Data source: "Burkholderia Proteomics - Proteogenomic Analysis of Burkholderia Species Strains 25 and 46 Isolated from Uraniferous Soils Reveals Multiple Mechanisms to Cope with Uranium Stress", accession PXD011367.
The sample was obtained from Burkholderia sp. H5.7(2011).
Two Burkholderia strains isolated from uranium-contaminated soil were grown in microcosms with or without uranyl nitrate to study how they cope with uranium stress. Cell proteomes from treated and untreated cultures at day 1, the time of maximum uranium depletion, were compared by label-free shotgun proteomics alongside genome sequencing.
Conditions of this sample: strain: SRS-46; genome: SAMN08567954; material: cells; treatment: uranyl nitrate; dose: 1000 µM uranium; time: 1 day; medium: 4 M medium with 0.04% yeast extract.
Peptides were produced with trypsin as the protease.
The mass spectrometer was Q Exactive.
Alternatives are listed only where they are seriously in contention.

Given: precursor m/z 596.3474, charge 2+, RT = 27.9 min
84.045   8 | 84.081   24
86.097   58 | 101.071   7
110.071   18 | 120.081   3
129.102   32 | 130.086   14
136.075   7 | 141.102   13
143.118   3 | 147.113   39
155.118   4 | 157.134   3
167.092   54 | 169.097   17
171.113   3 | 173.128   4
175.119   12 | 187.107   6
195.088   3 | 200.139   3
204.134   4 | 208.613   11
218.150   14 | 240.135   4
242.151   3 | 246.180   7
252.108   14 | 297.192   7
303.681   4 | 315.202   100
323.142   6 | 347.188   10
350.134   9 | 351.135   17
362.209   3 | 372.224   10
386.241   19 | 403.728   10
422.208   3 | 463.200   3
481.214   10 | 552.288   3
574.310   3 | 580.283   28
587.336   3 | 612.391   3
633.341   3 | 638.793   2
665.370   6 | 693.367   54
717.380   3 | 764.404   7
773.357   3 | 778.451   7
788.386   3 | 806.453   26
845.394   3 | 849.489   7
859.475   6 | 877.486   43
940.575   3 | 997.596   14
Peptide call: H[Carbamidomethyl]GASAVLLAPAK (favoured, 65%) or [Carbamidomethyl]-HGASAVLLAPAK (outside chance, 25%)
Positional isomers that this scan does not fully resolve.
Observed mass: 1190.680 Da
What each peak is (top candidate): 147.113 y1 | 218.150 y2 | 315.202 y3 | 386.241 y4 | 940.575 y10 | 997.596 y11 | 252.108 b2 | 323.142 b3 | 481.214 b5 | 580.283 b6 | 693.367 b7 | 347.188 b7 2+ | 806.453 b8 | 403.728 b8 2+ | 877.486 b9 | 129.102 y1-H2O | 130.086 y1-NH3 | 200.139 y2-H2O | 297.192 y3-H2O | 463.200 b5-H2O | 859.475 b9-H2O | 167.092 a1 | 552.288 a6 | 665.370 a7 | 778.451 a8 | 849.489 a9 | 587.336 precursor-H2O 2+ | 141.102 int. AP-CO | 143.118 int. AV-CO | 169.097 int. AP | 171.113 int. AV | 240.135 int. APA | 84.081 K-NH3 immonium | 86.097 L/I immonium | 110.071 H immonium